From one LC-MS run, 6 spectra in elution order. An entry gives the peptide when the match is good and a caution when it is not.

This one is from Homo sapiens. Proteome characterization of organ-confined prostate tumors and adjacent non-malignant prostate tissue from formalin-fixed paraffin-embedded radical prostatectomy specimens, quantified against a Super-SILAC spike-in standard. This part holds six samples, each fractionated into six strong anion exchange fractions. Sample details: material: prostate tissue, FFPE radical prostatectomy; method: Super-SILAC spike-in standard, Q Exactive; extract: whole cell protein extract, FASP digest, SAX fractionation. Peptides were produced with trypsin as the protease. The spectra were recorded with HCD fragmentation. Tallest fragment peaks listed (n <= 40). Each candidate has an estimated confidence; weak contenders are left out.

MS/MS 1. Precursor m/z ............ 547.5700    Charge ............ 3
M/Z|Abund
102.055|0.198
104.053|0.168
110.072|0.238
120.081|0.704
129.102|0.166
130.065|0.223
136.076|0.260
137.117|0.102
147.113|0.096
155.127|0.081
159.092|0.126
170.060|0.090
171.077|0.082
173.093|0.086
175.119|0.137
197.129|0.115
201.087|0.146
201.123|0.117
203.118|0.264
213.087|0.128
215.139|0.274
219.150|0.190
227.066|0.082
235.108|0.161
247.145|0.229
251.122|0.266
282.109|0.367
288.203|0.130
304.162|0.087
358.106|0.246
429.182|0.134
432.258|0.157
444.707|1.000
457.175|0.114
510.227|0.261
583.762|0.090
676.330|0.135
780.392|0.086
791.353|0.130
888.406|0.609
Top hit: EDMVFMPDEDERK, 0.99
Chemical formula: C68H105N17O26S2; Mass error: +1.4 ppm
Matched peaks:
y1	147.113
y3	432.258
y5	676.330
y6	791.353
y7	888.406
y7++	444.707
y8++	510.227
y9++	583.762
y1-H2O	129.102
b2-H2O	227.066
b3-H2O	358.106
b4-H2O	457.175
a1	102.055
int(PD)	213.087
int(VF-CO)	219.150
int(VF)	247.145
imm. M	104.053
imm. F	120.081

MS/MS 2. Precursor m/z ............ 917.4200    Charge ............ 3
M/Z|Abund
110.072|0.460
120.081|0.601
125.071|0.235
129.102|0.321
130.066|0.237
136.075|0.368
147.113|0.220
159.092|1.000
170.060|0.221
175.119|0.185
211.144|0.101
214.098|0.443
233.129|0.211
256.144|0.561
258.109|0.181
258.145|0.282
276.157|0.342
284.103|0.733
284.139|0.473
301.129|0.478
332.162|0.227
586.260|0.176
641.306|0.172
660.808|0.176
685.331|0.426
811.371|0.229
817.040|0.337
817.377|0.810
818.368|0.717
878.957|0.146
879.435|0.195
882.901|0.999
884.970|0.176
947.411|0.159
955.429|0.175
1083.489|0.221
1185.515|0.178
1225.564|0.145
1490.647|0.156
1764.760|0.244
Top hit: WNPWSTNVPYATFTEHPMAGADEK picked at isotope +1, 0.90
Chemical formula: C125H173N31O38S
Matched peaks:
y1	147.113
y2	276.157
y8	818.368
y9	955.429
y11	1185.515
y16++	882.901
y20++	1083.489
y22+++	817.040
b2	301.129
y1-H2O	129.102
y2-H2O	258.145
y2-NH3++	130.066
b2-NH3	284.103
int(PW-CO)	256.144
int(PW)	284.139
int(PYA)	332.162
int(PWSTN)	586.260
int(PWSTNV)	685.331
imm. H	110.072
imm. F	120.081
imm. Y	136.075
imm. W	159.092
y22+++ isotope	817.377

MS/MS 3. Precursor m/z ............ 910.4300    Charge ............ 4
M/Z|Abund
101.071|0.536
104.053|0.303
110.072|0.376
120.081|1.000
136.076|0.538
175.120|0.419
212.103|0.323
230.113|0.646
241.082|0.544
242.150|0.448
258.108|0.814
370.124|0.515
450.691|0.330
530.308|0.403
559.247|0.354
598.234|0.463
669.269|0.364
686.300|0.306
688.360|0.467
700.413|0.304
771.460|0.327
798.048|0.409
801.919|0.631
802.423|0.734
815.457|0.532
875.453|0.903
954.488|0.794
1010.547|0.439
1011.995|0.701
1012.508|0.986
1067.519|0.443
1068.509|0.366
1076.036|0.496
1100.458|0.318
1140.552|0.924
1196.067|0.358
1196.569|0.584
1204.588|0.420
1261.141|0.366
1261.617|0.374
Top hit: QEELDAMTQALQEQDSAFGAVHAQMHAAVGQLGR picked at isotope +1, 0.55; alternatively QEELDAMTQALQ[+0.9840]EQDSAFGAVHAQMHAAVGQLGR, 0.15; alternatively QEELDAMTQ[+0.9840]ALQEQDSAFGAVHAQMHAAVGQLGR, 0.15
Matched peaks under the best match:
y1	175.120
y5	530.308
y7	700.413
y8	771.460
y13++	688.360
y16++	801.919
y17++	875.453
y19++	954.488
y20++	1011.995
y21++	1076.036
y22++	1140.552
y23++	1204.588
y24++	1261.141
b2	258.108
b6	686.300
y21-NH3++	1067.519
y23-NH3++	1196.067
b2-NH3	241.082
b3-NH3	370.124
b5-NH3	598.234
b6-NH3	669.269
b10-NH3	1100.458
a1	101.071
a2	230.113
int(LQ)	242.150
imm. M	104.053
imm. H	110.072
imm. F	120.081
y16++ isotope	802.423
y23-NH3++ isotope	1196.569

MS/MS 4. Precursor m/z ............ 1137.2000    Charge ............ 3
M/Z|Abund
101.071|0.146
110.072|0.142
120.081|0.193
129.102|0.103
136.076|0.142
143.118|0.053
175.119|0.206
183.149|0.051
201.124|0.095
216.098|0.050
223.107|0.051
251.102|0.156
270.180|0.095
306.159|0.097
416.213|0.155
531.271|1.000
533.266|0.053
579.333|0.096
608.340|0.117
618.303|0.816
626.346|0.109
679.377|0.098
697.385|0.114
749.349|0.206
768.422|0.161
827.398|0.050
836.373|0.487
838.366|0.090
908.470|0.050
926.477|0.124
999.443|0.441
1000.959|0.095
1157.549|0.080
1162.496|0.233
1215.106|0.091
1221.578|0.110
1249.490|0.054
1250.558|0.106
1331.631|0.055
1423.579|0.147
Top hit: VSQTPIAAGTGPNFSLSDLESSSYYSMSPGAMR picked at isotope +1, 0.85
Chemical formula: C146H226N38O52S2
Matched peaks:
y1	175.119
y2	306.159
y5	531.271
y6	618.303
y7	749.349
y8	836.373
y9	999.443
y10	1162.496
y13	1423.579
b4	416.213
b6	626.346
b7	697.385
b8	768.422
b10	926.477
b6-H2O	608.340
b7-H2O	679.377
b10-H2O	908.470
int(SL)	201.124
int(SQ)	216.098
int(SY-CO)	223.107
int(SY)	251.102
imm. Q	101.071
imm. F	120.081
imm. Y	136.076

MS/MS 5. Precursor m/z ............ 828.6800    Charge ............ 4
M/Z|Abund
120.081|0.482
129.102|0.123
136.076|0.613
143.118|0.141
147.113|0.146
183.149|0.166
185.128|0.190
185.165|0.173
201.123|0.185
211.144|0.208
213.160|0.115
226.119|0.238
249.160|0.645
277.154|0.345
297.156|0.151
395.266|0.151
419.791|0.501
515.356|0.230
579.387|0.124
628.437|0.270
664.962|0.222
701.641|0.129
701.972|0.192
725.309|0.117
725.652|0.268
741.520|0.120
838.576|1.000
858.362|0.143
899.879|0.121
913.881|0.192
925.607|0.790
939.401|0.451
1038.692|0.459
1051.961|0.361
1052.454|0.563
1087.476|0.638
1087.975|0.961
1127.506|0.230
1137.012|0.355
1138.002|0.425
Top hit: LYAESYERDPSGHDQEPQAVLSPLIAIALK picked at isotope +1, 0.90
Chemical formula: C148H232N38O48
Matched peaks:
y1	147.113
y5	515.356
y6	628.437
y7	741.520
y8	838.576
y8++	419.791
y9	925.607
y10	1038.692
b2	277.154
b9	1127.506
b16++	939.401
b18++	1051.961
b18+++	701.641
b19++	1087.476
b20++	1137.012
y1-H2O	129.102
a2	249.160
int(PL-CO)	183.149
int(IA)	185.128
int(VL-CO)	185.165
int(LS)	201.123
int(PL)	211.144
int(VL)	213.160
int(PQ)	226.119
int(PQA)	297.156
int(PLIA)	395.266
int(PLIAIA)	579.387
imm. Y	136.076
b18+++ isotope	701.972
b18++ isotope	1052.454
b19++ isotope	1087.975

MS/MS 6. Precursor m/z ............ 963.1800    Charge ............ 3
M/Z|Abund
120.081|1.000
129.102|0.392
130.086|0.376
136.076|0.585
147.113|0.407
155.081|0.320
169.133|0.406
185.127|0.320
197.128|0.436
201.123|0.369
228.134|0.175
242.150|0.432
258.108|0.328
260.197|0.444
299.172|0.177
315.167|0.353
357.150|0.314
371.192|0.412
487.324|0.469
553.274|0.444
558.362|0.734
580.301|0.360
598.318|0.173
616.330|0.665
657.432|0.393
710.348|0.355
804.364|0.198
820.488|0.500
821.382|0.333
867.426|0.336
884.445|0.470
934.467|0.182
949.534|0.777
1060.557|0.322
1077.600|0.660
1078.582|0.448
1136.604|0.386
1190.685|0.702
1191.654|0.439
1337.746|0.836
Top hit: ISTSLNPGNPVNN[+0.9840]QIFLQEYVANLLK, 0.45; alternatively ISTSLNPGNPVN[+0.9840]NQIFLQEYVANLLK, 0.30; alternatively ISTSLNPGNPVNNQ[+0.9840]IFLQEYVANLLK, 0.20
Matched peaks under the best match:
y1	147.113
y2	260.197
y4	487.324
y5	558.362
y6	657.432
y7	820.488
y8	949.534
y9	1077.600
y10	1190.685
y11	1337.746
y20++	1136.604
b2	201.123
b6	616.330
b9	884.445
y1-H2O	129.102
y1-NH3	130.086
y9-NH3	1060.557
b4-H2O	371.192
b6-H2O	598.318
b9-NH3	867.426
int(PG)	155.081
int(PV-CO)	169.133
int(PV)	197.128
int(LN)	228.134
int(QI)	242.150
int(QE)	258.108
int(ANL)	299.172
int(SLN)	315.167
imm. F	120.081
imm. Y	136.076